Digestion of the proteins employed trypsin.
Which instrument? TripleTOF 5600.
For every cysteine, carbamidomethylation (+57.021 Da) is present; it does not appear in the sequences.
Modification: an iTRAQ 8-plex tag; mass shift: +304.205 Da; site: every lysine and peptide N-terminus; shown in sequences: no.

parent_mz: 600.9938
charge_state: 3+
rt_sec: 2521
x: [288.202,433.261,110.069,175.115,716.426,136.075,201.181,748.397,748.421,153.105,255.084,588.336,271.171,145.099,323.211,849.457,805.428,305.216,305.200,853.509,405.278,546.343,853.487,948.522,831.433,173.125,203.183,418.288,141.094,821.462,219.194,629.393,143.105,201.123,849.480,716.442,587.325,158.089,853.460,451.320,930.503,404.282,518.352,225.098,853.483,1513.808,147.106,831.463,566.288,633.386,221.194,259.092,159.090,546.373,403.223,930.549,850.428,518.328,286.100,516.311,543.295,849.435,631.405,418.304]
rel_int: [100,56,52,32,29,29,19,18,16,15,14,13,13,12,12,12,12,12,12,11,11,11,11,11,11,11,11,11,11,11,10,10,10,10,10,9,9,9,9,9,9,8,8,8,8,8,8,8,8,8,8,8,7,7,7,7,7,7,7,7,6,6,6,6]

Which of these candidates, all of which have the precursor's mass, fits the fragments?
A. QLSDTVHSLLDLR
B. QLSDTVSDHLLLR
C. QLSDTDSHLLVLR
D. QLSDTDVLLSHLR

Option A. Matched b and y ion counts: 15 for A, 10 for B, 8 for C and 8 for D.

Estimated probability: 99%
Explained peaks: 110.069 (immonium H) | 158.089 (y1-NH3) | 173.125 (internal LS-CO) | 175.115 (y1) | 201.123 (internal LS) | 225.098 (internal HS) | 271.171 (y2-NH3) | 288.202 (y2) | 403.223 (y3) | 405.278 (a1) | 433.261 (b1) | 516.311 (y4) | 518.352 (a2) | 543.295 (b7²⁺) | 546.343 (b2) | 629.393 (y5) | 633.386 (b3) | 716.426 (y6) | 748.397 (b11-H2O²⁺) | 748.421 (b4) | 805.428 (b12-NH3²⁺) | 821.462 (a5) | 831.433 (b5-H2O) | 849.457 (b5) | 853.487 (y7) | 930.503 (b6-H2O) | 948.522 (b6) | 1513.808 (b11)